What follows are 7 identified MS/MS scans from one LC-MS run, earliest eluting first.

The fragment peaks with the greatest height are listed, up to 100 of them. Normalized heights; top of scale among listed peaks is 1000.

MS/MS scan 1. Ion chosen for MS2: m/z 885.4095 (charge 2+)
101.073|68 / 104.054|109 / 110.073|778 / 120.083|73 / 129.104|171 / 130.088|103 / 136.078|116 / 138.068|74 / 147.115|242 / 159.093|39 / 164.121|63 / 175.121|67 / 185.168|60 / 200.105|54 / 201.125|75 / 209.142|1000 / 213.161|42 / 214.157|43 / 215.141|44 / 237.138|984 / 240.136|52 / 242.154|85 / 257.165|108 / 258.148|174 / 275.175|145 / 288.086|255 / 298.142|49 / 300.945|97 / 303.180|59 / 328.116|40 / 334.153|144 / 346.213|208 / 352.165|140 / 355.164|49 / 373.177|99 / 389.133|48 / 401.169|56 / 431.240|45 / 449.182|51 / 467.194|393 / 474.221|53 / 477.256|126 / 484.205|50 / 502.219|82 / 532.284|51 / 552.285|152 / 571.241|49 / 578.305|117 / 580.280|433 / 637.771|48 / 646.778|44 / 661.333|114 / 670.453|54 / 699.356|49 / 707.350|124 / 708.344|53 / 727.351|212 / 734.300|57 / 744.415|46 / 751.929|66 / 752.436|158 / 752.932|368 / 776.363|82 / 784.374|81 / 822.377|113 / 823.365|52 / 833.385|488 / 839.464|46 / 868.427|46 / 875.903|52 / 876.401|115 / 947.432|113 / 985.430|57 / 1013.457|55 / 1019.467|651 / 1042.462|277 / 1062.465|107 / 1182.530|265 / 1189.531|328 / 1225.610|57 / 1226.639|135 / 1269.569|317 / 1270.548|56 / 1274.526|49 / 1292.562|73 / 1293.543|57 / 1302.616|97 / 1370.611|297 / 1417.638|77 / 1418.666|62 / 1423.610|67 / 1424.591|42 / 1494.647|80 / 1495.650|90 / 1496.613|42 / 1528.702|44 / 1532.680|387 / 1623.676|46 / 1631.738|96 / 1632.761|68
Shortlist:
* HVDDIFGYDETMAQK isolated at M+1, 0.99
Elemental formula: C77H113N19O27S
Fragment matches: 209.142 (a2); 237.138 (b2); 110.073 (imm. H); 580.280 (b5); 467.194 (b4); 1532.680 (y13); 1189.531 (y10); 1042.462 (y9); 147.115 (y1); 727.351 (b6); 346.213 (y3); 258.148 (y2-NH3); 129.104 (y1-H2O); 552.285 (a5); 275.175 (y2); 334.153 (b3-H2O); 352.165 (b3); 477.256 (y4); 707.350 (y6); 578.305 (y5); 136.078 (imm. Y); 876.401 (precursor-NH3++); 947.432 (b8); 822.377 (y7); 104.054 (imm. M); 257.165 (y2-H2O); 1062.465 (b9); 130.088 (y1-NH3); 1302.616 (y11); 1631.738 (y14); 1495.650 (b13 13C); 784.374 (b7); 1494.647 (b13); 1417.638 (y12); 1292.562 (b11); 120.083 (imm. F); 101.073 (imm. Q); 1423.610 (b12); 985.430 (y8); 200.105 (int AQ); 474.221 (b8++); 875.903 (precursor-H2O++); 449.182 (b4-H2O); 699.356 (a6); 637.771 (b11-H2O++); 646.778 (b11++)

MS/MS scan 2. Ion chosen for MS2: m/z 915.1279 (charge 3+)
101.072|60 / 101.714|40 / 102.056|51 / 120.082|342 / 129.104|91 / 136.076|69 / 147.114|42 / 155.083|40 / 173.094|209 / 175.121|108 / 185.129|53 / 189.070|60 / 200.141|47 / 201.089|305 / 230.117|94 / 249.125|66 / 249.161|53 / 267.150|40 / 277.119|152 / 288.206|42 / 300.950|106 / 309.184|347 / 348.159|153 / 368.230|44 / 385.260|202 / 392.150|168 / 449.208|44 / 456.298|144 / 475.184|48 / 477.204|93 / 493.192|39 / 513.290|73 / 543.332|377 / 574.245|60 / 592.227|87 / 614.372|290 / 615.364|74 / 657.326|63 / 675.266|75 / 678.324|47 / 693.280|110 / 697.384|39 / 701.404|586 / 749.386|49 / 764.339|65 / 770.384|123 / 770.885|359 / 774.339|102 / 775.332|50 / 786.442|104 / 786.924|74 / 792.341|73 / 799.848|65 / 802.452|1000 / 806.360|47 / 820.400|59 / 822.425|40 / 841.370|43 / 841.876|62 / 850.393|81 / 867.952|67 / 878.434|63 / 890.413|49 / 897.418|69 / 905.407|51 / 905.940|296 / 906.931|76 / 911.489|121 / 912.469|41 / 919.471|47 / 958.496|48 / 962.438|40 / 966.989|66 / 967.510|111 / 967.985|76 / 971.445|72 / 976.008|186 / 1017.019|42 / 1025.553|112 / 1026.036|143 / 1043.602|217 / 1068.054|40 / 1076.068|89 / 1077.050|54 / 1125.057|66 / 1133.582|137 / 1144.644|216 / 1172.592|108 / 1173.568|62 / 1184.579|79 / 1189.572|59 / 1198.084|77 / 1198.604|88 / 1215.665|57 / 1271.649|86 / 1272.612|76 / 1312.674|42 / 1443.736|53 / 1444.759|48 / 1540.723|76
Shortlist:
* AEFEDTVESYKNNATQLTSASAPIR isolated at M+1, 0.99
Elemental formula: C117H184N32O44
Fragment matches: 802.452 (y8); 701.404 (y7); 543.332 (y5); 120.082 (imm. F); 201.089 (b2); 614.372 (y6); 1043.602 (y10); 1144.644 (y11); 173.094 (a2); 385.260 (y3); 976.008 (y18++); 392.150 (int FED); 348.159 (b3); 277.119 (int EF); 456.298 (y4); 1133.582 (y21++); 911.489 (y17++); 1025.553 (y19++); 967.510 (y18-NH3++); 693.280 (b6); 175.121 (y1); 786.442 (y15++); 774.339 (b7-H2O); 230.117 (int TQ); 477.204 (b4); 1076.068 (y20++); 592.227 (b5); 1271.649 (y23++); 850.393 (b15++); 1198.084 (y22++); 675.266 (b6-H2O); 513.290 (y10-H2O++); 792.341 (b7); 136.076 (imm. Y); 249.125 (int EF-CO); 966.989 (y18-H2O++); 1125.057 (y21-NH3++); 764.339 (b13++); 799.848 (b14++); 841.876 (b15-NH3++); 101.072 (imm. Q); 1189.572 (y22-NH3++); 1215.665 (y12); 905.407 (b16-H2O++); 102.056 (imm. E); 368.230 (y3-NH3); 449.208 (a4); 841.370 (b15-H2O++); 1017.019 (y19-NH3++); 288.206 (y2); 962.438 (b17-NH3++)

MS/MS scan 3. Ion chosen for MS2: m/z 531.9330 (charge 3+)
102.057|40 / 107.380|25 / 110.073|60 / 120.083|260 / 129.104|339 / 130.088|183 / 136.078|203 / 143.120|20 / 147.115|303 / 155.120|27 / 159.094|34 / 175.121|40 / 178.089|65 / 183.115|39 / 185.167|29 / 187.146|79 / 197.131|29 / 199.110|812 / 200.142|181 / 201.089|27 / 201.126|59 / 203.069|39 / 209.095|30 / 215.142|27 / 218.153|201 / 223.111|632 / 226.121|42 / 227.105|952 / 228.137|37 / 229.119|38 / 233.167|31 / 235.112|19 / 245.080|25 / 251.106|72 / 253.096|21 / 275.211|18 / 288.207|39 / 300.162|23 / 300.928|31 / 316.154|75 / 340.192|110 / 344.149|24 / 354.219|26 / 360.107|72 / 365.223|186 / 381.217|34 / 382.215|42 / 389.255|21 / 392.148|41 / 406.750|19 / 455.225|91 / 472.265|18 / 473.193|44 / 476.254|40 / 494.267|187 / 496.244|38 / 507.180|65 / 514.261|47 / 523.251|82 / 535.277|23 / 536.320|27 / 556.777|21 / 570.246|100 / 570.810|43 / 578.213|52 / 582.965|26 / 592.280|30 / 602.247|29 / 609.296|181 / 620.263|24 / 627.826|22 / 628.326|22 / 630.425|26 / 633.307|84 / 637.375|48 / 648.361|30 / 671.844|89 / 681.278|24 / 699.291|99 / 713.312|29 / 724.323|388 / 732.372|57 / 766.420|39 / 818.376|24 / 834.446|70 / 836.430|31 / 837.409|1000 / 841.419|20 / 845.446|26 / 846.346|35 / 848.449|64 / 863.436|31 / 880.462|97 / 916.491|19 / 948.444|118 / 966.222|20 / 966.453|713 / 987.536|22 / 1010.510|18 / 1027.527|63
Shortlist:
* SYSDLFNETFNKK isolated at M+1, 0.99
Elemental formula: C72H105N17O24
Fragment matches: 223.111 (a2); 129.104 (y1-H2O); 147.115 (y1); 120.083 (imm. F); 136.078 (imm. Y); 130.088 (y1-NH3); 880.462 (y7); 671.844 (y11++); 316.154 (int SDL); 251.106 (b2); 1027.527 (y8); 637.375 (y5); 514.261 (y8++); 570.810 (y9++); 102.057 (imm. E); 766.420 (y6); 863.436 (y7-NH3); 713.312 (b6); 536.320 (y4); 628.326 (y10++); 389.255 (y3); 1010.510 (y8-NH3); 275.211 (y2)

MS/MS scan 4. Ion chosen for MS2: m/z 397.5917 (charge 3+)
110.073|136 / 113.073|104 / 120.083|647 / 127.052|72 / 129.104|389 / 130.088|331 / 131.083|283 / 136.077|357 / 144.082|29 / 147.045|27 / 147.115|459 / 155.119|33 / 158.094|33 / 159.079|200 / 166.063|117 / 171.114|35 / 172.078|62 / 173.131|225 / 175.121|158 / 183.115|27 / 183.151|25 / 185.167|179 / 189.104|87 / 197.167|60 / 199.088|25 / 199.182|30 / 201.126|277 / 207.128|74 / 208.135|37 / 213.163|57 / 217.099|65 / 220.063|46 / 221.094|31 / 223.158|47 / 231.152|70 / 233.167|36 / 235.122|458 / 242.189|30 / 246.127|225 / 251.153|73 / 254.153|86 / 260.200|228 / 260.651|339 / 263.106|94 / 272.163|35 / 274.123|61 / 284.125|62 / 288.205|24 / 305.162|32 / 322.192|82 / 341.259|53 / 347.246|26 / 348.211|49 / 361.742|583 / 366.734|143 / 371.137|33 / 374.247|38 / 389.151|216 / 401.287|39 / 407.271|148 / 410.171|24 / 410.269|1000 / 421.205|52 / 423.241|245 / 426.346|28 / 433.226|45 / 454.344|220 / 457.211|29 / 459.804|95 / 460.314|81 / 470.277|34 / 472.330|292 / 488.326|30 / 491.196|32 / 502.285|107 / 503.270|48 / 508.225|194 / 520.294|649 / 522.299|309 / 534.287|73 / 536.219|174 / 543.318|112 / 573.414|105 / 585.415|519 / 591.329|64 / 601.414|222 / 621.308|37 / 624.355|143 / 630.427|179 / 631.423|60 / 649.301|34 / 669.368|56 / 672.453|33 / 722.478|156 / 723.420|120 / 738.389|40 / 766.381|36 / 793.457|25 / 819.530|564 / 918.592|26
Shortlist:
* ASLVPHLAIIR isolated at M+1, 0.99
Elemental formula: C55H96N16O13
Fragment matches: 410.269 (y7++); 361.742 (y6++); 819.530 (y7); 585.415 (y5); 472.330 (y4); 131.083 (a2); 159.079 (b2); 175.121 (y1); 722.478 (y6); 110.073 (imm. H); 459.804 (y8++); 254.153 (b3-H2O); 322.192 (int HLA); 401.287 (y3); 272.163 (b3); 158.094 (y1-NH3); 918.592 (y8); 288.205 (y2)

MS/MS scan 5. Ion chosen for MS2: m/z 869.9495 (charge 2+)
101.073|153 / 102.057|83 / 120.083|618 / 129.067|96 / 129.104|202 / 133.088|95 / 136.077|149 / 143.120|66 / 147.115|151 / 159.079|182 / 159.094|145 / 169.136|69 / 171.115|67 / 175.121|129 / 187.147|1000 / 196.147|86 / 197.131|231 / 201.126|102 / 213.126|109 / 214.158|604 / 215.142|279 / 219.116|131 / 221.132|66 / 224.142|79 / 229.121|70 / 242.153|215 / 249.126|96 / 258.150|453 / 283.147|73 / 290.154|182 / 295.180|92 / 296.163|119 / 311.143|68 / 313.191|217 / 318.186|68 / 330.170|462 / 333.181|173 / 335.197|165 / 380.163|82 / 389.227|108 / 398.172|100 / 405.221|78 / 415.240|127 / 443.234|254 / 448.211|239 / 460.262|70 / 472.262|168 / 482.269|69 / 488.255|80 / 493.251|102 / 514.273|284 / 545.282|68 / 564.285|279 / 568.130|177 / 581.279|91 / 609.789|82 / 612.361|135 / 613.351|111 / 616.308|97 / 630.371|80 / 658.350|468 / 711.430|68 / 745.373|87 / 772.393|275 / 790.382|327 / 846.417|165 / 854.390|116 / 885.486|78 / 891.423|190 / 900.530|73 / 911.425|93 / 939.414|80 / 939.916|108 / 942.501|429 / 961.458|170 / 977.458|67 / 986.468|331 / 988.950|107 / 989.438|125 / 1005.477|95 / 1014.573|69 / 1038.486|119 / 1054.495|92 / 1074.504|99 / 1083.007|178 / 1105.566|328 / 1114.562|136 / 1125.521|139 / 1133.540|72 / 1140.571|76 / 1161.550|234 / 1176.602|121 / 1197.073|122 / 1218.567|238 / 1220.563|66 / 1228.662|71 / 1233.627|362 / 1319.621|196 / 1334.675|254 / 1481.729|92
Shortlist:
* TGVFTGAYGINPIN(deam)GEK, 0.99
Elemental formula: C78H119N19O26
Precursor error: +15.6 ppm
Fragment matches: 120.083 (imm. F); 658.350 (y6); 258.150 (b3); 942.501 (y9); 1233.627 (y12); 1105.566 (y10); 772.393 (y7); 1334.675 (y13); 448.211 (y4); 129.104 (y1-H2O); 159.079 (b2); 333.181 (y3); 147.115 (y1); 136.077 (imm. Y); 1176.602 (y11); 102.057 (imm. E); 488.255 (b5-H2O); 885.486 (y8); 405.221 (b4); 545.282 (b6-H2O)

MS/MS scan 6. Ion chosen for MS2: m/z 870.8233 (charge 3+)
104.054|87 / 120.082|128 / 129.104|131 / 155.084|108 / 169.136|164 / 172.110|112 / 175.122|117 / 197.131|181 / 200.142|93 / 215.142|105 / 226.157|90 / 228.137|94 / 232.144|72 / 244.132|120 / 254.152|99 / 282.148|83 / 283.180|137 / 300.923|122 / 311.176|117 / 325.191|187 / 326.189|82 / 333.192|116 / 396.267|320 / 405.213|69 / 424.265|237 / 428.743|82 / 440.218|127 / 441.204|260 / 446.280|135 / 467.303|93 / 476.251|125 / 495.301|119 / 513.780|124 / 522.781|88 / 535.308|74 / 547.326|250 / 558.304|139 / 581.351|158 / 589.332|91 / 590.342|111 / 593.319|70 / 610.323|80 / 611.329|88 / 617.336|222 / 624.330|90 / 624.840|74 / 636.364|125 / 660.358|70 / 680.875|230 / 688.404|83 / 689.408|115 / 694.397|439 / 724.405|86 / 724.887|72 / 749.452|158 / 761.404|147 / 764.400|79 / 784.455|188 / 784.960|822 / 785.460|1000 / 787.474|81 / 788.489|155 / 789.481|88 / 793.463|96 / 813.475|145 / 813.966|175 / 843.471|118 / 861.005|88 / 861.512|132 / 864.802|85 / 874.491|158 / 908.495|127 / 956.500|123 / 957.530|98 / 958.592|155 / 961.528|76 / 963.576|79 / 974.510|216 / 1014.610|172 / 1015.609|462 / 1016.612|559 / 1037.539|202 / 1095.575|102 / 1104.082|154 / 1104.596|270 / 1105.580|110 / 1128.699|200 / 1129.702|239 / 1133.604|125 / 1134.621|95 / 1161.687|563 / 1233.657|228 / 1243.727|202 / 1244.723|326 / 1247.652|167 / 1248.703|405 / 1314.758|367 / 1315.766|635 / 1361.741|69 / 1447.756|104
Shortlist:
* RAGFLDTLSTANLSPTTIITSTLSK isolated at M+2, 0.99
Elemental formula: C114H194N30O39
Fragment matches: 1161.687 (y11); 1248.703 (y12); 680.875 (b13++); 1247.652 (b12); 581.351 (y11++); 749.452 (y7); 874.491 (b8); 761.404 (b7); 558.304 (b11-H2O++); 129.104 (y1-H2O); 120.082 (imm. F); 636.364 (y6); 1133.604 (b11); 1447.756 (b14); 624.330 (b12++); 522.781 (b10-H2O++); 428.743 (b8-H2O++); 764.400 (b15-NH3++); 963.576 (y9); 961.528 (b9); 535.308 (y5); 660.358 (b6)

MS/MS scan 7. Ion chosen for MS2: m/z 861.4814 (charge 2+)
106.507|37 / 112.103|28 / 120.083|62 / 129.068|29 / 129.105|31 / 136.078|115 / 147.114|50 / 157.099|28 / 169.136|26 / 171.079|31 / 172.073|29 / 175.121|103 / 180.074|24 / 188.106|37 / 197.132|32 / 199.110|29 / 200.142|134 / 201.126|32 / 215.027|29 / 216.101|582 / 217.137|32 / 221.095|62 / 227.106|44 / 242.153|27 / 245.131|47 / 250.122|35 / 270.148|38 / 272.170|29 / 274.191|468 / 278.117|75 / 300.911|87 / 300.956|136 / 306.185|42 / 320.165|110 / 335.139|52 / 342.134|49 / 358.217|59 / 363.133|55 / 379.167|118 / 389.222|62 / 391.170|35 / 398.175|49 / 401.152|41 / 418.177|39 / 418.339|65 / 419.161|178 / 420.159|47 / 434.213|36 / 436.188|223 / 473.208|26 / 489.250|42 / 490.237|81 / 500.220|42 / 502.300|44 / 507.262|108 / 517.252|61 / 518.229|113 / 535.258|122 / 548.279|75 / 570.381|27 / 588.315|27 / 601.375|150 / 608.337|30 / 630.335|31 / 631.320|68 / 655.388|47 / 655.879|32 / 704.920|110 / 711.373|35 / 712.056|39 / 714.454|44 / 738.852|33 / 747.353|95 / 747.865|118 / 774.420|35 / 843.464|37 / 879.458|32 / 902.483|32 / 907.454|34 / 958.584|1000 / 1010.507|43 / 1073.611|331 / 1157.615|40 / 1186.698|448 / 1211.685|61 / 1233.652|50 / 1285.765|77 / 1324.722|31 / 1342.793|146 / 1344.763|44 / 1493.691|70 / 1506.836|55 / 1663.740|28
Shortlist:
* TNYGVLDPFIVIDVR isolated at M+1, 0.99
Elemental formula: C80H125N19O23
Fragment matches: 958.584 (y8); 216.101 (b2); 274.191 (y2); 1186.698 (y10); 1073.611 (y9); 436.188 (b4); 419.161 (b4-NH3); 601.375 (y5); 1342.793 (y12); 535.258 (b5); 379.167 (b3); 136.078 (imm. Y); 518.229 (b5-NH3); 320.165 (int YGV); 507.262 (a5); 175.121 (y1); 1285.765 (y11); 278.117 (int NY); 631.320 (b6-NH3); 120.083 (imm. F); 221.095 (int YG); 389.222 (y3); 517.252 (b5-H2O); 358.217 (int PFI); 335.139 (int NYG); 245.131 (int PF); 502.300 (y4); 714.454 (y6); 418.177 (b4-H2O); 188.106 (a2); 250.122 (int NY-CO); 217.137 (int PF-CO); 129.105 (int GV-CO); 630.335 (b6-H2O); 157.099 (int GV)

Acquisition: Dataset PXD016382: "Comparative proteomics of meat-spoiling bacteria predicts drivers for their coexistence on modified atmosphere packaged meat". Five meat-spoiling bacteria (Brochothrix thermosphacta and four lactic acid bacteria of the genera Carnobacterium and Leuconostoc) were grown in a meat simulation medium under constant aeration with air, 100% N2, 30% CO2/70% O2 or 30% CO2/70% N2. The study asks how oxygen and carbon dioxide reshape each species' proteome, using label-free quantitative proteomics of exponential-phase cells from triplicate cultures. Recorded for this sample: material: bacterial cells; medium: meat simulation medium; time: exponential growth phase. Digestion enzyme: trypsin. The spectra come from Q Exactive HF-X, and fragmentation was by HCD.